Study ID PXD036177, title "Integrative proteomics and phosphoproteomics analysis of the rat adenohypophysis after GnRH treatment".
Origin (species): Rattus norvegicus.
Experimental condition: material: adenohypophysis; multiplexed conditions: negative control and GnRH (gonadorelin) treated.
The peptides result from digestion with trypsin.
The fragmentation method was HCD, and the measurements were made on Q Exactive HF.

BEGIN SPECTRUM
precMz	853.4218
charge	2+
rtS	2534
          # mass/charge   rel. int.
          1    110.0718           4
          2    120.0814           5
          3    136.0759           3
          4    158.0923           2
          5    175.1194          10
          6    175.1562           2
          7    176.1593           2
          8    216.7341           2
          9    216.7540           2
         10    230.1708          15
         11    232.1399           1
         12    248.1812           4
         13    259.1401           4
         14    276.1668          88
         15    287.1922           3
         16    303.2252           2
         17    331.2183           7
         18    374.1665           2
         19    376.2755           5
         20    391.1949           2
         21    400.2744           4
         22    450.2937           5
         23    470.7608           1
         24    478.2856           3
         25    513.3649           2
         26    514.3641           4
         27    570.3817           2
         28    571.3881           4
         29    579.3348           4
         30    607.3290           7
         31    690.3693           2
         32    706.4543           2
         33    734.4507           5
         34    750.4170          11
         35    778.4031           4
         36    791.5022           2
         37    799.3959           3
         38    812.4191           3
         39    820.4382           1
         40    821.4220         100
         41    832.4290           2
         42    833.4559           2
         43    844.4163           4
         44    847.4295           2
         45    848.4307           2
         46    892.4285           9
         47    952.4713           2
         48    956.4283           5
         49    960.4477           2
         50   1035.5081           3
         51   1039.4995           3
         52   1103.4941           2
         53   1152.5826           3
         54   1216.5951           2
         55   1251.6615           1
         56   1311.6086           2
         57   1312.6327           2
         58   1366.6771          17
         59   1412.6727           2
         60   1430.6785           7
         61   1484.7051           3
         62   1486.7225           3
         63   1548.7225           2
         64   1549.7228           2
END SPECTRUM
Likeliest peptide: [TMT6plex]-TFEM[Oxidation]SDFIVDTR
Conf.: 0.99
Close rivals: none found
Modifications: a TMT 6/10/11-plex tag on the N-terminus and oxidation on M4
From protein: Filamin B (Flnb, A0A0G2JXT8)
Precursor neutral mass: 1704.829 Da
Order not fixed by the main ion series: S5-D6, I8-V9
Peak annotations: immonium F 120.08, y1-NH3 158.09, y1 175.12, intact tag 230.17, y2-NH3 259.14, y2 276.17, a1 303.23, b1 331.22, y3-NH3 374.17, y3 391.19, a2 450.29, b2 478.29, a3 579.33, b3 607.33, b4-CH4SO 690.37, y6 750.42, precursor-CH4SO 2+ 821.42, precursor-H2O 2+ 844.42, y7-H2O 847.43, b6-CH4SO 892.43, y8 952.47, b6 956.43, y9-CH4SO 1035.51, b7-CH4SO 1039.50, b7 1103.49, b8-CH4SO 1152.58, b10-CH4SO 1366.68, b10-H2O 1412.67, b10 1430.68